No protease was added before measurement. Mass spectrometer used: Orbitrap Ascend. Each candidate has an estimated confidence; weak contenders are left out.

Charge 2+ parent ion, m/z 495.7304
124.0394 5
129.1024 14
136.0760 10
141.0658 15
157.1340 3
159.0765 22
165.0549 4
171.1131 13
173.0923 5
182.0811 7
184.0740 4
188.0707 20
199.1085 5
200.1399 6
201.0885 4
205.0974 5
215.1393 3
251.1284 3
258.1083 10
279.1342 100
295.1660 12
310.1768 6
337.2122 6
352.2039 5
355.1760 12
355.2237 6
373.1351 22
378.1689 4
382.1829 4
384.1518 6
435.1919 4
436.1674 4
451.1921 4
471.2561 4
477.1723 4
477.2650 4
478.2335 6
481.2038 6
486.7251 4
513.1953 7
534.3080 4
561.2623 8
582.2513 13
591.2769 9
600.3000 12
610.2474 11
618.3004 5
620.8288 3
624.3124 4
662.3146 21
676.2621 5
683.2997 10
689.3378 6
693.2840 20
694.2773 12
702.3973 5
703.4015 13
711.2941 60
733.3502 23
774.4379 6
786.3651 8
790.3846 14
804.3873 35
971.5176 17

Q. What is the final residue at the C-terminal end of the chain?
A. Residue: tryptophan (W).

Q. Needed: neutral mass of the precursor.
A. That works out to 989.446 Da: (m/z − 1.00728) × 2.

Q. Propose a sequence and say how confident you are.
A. GEAAAKEEW
Est. probability: 0.99
Alternative assignments: nothing close

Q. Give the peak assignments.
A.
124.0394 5 n/a
129.1024 14 n/a
136.0760 10 n/a
141.0658 15 n/a
157.1340 3 n/a
159.0765 22 a2
165.0549 4 n/a
171.1131 13 n/a
173.0923 5 n/a
182.0811 7 n/a
184.0740 4 n/a
188.0707 20 n/a
199.1085 5 n/a
200.1399 6 n/a
201.0885 4 n/a
205.0974 5 y1
215.1393 3 n/a
251.1284 3 n/a
258.1083 10 b3
279.1342 100 n/a
295.1660 12 n/a
310.1768 6 n/a
337.2122 6 n/a
352.2039 5 n/a
355.1760 12 n/a
355.2237 6 n/a
373.1351 22 n/a
378.1689 4 n/a
382.1829 4 n/a
384.1518 6 n/a
435.1919 4 n/a
436.1674 4 n/a
451.1921 4 n/a
471.2561 4 n/a
477.1723 4 n/a
477.2650 4 n/a
478.2335 6 n/a
481.2038 6 n/a
486.7251 4 precursor-18^2+
513.1953 7 n/a
534.3080 4 n/a
561.2623 8 n/a
582.2513 13 n/a
591.2769 9 y4
600.3000 12 n/a
610.2474 11 n/a
618.3004 5 n/a
620.8288 3 n/a
624.3124 4 n/a
662.3146 21 y5
676.2621 5 n/a
683.2997 10 n/a
689.3378 6 n/a
693.2840 20 n/a
694.2773 12 n/a
702.3973 5 n/a
703.4015 13 n/a
711.2941 60 n/a
733.3502 23 y6
774.4379 6 n/a
786.3651 8 b8
790.3846 14 n/a
804.3873 35 y7
971.5176 17 n/a